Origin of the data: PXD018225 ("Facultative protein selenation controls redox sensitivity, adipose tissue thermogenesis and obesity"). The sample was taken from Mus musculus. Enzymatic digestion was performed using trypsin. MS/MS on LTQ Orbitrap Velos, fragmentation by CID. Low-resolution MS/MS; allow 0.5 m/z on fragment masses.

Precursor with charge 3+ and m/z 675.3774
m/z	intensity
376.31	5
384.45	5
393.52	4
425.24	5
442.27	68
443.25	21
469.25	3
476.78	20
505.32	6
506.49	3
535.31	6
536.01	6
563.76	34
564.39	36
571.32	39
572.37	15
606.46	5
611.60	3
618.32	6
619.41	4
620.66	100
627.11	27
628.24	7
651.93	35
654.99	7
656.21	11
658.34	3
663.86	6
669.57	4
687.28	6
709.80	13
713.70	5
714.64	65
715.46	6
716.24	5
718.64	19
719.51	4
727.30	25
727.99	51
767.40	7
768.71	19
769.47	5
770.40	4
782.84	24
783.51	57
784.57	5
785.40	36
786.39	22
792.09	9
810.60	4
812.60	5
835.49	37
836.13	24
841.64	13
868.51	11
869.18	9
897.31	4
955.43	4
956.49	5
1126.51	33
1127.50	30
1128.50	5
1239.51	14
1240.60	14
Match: [+229.1629]-ILDVGC[+125.0477]GGGLLTEPLGR 99%
Precursor error: +6.4 ppm | Explained intensity: 42% | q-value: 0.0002 | Source protein: Ubiquinone biosynthesis O-methyltransferase, mitochondrial (Coq3, Q8BMS4) | Protein positions: 151-167 | Order not fixed by the main ion series: L2-G9, L11-E13, P14-R17
Matched peaks:
* 425.24 = y4-NH3
* 442.27 = y4
* 443.25 = y4 isotope
* 563.76 = b9++
* 571.32 = y5 or b3
* 620.66 = b10++
* 767.40 = y7-H2O
* 782.84 = b13-H2O++
* 785.40 = y7
* 786.39 = y7 isotope
* 792.09 = b13++
* 841.64 = y16++
* 1126.51 = b9
* 1127.50 = b9 isotope
* 1239.51 = b10